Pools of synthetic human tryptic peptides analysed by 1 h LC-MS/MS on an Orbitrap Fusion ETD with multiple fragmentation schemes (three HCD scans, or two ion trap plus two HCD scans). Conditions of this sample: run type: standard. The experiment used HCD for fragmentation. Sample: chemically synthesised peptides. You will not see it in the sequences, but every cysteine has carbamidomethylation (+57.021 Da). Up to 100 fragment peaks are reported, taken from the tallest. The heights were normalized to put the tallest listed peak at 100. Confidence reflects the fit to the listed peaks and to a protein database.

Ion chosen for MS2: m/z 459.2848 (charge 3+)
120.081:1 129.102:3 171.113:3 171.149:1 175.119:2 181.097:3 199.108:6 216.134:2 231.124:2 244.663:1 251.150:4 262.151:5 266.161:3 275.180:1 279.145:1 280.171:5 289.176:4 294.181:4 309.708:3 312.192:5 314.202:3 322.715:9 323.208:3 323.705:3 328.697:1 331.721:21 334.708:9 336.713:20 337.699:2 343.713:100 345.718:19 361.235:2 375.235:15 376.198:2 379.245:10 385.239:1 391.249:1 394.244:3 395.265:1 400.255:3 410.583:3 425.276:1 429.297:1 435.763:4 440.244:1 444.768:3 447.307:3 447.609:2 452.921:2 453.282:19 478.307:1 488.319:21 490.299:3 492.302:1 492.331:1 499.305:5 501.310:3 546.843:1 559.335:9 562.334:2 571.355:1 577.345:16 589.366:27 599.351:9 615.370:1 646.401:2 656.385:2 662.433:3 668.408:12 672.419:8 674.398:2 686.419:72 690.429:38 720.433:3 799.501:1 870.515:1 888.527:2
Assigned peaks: 175.119 = y1+ +R | 262.151 = y2+ +S | 375.235 = y3+ +L | 488.319 = y4+ +L | 244.663 = y4++ | 589.366 = y5+ +T | 686.419 = y6+ +P | 343.713 = y6++ | 799.501 = y7+ +L | 400.255 = y7++ | 499.305 = y9++ +PT | 266.161 = b2+ +KH | 379.245 = b3+ +L | 577.345 = b5+ +PT | 289.176 = b5++ | 690.429 = b6+ +L | 345.718 = b6++ | 394.244 = b7++ +P | 888.527 = b8+ +T | 444.768 = b8++ | 501.310 = b9++ +L | 571.355 = y5-H2O+ | 668.408 = y6-H2O+ | 334.708 = y6-H2O++ | 391.249 = y7-H2O++ | 490.299 = y9-H2O++ | 546.843 = y10-H2O++ | 615.370 = y11-H2O++ | 361.235 = b3-H2O+ | 559.335 = b5-H2O+ | 280.171 = b5-H2O++ | 672.419 = b6-H2O+ | 336.713 = b6-H2O++ | 385.239 = b7-H2O++ | 870.515 = b8-H2O+ | 435.763 = b8-H2O++ | 492.302 = b9-H2O++ | 662.433 = a6+ | 453.282 = precursor-H2O+++ | 171.113 = internal PT-CO | 181.097 = internal PT-H2O | 199.108 = internal PT | 251.150 = internal HL | 294.181 = internal LPT-H2O | 312.192 = internal LPT | 425.276 = internal LPTL
Leading candidate: KHLPTLPTLLSR
Confidence: almost certain, 99%
PTMs: none; Precursor mass error: -1.6 ppm; Matched intensity: 84%; Bond coverage: 9 of 11